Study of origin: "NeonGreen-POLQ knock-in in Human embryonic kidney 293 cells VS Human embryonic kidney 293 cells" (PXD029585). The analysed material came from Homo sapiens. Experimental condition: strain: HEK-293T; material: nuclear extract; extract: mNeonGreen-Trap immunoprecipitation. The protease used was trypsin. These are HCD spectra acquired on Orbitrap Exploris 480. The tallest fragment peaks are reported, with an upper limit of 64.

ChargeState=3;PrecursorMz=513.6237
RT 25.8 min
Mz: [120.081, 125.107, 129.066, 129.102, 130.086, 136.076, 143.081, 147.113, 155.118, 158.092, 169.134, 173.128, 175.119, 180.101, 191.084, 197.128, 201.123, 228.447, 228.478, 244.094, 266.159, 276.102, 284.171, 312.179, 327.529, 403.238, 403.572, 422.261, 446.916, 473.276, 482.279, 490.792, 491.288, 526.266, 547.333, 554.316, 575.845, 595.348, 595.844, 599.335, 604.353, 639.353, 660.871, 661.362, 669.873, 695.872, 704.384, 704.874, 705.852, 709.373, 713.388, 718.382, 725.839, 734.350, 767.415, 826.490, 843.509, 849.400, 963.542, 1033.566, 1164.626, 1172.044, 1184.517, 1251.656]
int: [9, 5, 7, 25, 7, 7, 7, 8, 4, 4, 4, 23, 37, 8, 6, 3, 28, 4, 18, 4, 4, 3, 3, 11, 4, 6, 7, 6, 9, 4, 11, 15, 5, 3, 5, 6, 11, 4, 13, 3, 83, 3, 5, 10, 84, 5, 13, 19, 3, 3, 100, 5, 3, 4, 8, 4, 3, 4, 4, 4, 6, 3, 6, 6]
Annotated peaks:
* 175.119 = y1 +R
* 843.509 = y7
* 422.261 = y7^2
* 490.792 = y8^2 +H
* 547.333 = y9^2 +L
* 575.845 = y10^2 +G
* 604.353 = y11^2 +G
* 403.238 = y11^3
* 669.873 = y12^2 +M
* 446.916 = y12^3
* 713.388 = y13^2 +S
* 201.123 = b2 +LS
* 158.092 = y1-NH3
* 826.490 = y7-NH3
* 963.542 = y8-NH3
* 482.279 = y8-NH3^2
* 595.348 = y11-H2O^2
* 595.844 = y11-NH3^2
* 660.871 = y12-H2O^2
* 661.362 = y12-NH3^2
* 704.384 = y13-H2O^2
* 704.874 = y13-NH3^2
* 173.128 = a2
* 276.102 = internal-SMG
* 403.572 = y11^3+i
Best hit: LSMGGLHSSRPLKR
How sure: 99%
Monoisotopic mass: 1537.8511 Da | Explained intensity: 69% | Bonds covered: 8 of 13 | Protein's organism: Homo sapiens | Observed mass: 1537.849 Da | Order taken from the database: S8-K13